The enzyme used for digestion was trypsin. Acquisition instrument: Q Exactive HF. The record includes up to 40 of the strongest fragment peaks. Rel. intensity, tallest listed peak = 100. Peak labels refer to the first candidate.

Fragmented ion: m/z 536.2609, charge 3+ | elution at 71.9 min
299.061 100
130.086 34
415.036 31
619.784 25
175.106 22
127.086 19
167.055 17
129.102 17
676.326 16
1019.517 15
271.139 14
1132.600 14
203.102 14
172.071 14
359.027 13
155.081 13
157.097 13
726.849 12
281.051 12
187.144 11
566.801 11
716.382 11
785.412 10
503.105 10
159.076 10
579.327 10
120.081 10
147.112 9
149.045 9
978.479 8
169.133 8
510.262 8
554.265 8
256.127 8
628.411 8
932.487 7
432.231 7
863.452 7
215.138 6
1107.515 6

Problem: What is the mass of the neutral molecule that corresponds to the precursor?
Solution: From (m/z − 1.00728) × 3 we get 1605.761 Da.

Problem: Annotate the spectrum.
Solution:
y1: 147.112
y4: 579.327
y5: 716.382
y6: 863.452
y6^2: 432.231
y7: 978.479
y8: 1107.515
y8^2: 554.265
y9^2: 619.784
y10^2: 676.326
y11^2: 726.849
b2: 155.081
b3: 256.127
y1-H2O: 129.102
y1-NH3: 130.086
a2: 127.086
imm F: 120.081

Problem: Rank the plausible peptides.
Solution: GPTLMEDFHFREK
Reliability: very high, 99%
Further peaks fit a co-eluting peptide: TTNGVLSFSHLTAEK [z=3] - b2 203.102, y7 785.412, y8 932.487, y9 1019.517, y10 1132.600